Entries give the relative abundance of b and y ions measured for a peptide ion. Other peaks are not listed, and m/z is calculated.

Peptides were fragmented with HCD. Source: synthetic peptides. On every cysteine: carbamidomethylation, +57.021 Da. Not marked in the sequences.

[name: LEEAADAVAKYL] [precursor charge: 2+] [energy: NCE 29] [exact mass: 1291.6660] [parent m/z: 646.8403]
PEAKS
[132.1019,718] y1,[243.1339,999] b2,[295.1652,249] y2,[372.1765,161] b3,
[423.2602,161] y3,[443.2137,66] b4,[494.2973,225] y4,[593.3657,97] y5,
[664.4028,140] y6,[700.3148,86] b7,[779.4298,248] y7,[799.3832,140] b8,
[850.4669,202] y8,[921.5040,253] y9,[1050.5466,423] y10,[1161.5786,110] b11,
[1179.5892,120] y11

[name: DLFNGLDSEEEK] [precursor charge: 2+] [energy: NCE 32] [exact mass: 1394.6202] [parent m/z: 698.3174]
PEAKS
[147.1128,119] y1,[229.1183,999] b2,[276.1554,192] y2,[376.1867,149] b3,
[405.1980,185] y3,[490.2296,20] b4,[510.7276,12] y9^2,[534.2406,136] y4,
[547.2511,95] b5,[584.2618,22] y10^2,[621.2726,565] y5,[660.3351,9] b6,
[736.2996,881] y6,[849.3836,237] y7,[906.4051,947] y8,[1020.4480,911] y9,
[1167.5165,418] y10

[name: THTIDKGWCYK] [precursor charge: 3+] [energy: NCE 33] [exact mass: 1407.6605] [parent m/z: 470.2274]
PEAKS
[147.1128,540] y1,[239.1139,999] b2,[310.1761,239] y2,[340.1616,207] b3,
[421.2049,105] y6^2,[453.2456,75] b4,[470.2378,923] b8^2,[478.7184,114] y7^2,
[535.2604,94] y8^2,[568.2725,176] b5,[585.7842,451] y9^2,[656.2861,201] y4,
[713.3076,704] y5,[841.4025,165] y6,[956.4294,408] y7